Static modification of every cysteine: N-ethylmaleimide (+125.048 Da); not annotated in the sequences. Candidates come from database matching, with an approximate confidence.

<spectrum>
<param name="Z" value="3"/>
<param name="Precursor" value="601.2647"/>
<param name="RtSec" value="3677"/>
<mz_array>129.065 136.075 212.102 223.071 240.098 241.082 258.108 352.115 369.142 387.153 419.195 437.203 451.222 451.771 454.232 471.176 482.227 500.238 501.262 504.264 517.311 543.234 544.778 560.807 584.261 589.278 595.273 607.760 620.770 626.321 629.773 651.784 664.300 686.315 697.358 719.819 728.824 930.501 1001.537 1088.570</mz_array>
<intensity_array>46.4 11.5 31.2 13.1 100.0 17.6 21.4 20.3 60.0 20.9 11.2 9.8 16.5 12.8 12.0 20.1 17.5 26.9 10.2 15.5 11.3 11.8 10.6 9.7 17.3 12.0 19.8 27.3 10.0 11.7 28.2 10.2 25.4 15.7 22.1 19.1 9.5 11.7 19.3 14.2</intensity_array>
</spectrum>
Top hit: EQEIELPNVANTTYK with an iron(III) ion in place of three protons (+52.911 Da); the site is not settled
Certainty: very likely, 90%
Identified fragments: 136.075 is Y immonium, 212.102 is int(PN), 240.098 is b2-H2O, 241.082 is b2-NH3, 258.108 is b2, 369.142 is b3-H2O, 387.153 is b3, 482.227 is b4-H2O, 500.238 is b4, 504.264 is y9++, 560.807 is y10++, 626.321 is y5, 651.784 is y11++, 697.358 is y6

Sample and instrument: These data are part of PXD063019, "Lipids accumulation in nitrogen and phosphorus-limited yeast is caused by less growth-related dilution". Species in the dataset: Yarrowia lipolytica and Rhodotorula toruloides. The study tests whether lipid accumulation in nitrogen- or phosphorus-limited oleaginous yeasts comes from higher lipid biosynthetic flux or from less dilution by growth, using 13C-glucose tracing and quantitative proteomics in Rhodotorula toruloides and Yarrowia lipolytica. These runs are label-free, absolute-quantification proteomics of R. toruloides lysate spiked with the UPS2 standard and fractionated by reverse-phase HPLC. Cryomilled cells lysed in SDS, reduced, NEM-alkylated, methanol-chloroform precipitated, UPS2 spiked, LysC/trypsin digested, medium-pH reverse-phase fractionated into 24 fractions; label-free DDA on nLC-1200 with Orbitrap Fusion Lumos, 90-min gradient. Recorded for this sample: strain: IFO0880; material: cells; method: label-free data-dependent acquisition, Orbitrap Fusion Lumos. For digestion, trypsin was used. Fragmented by HCD.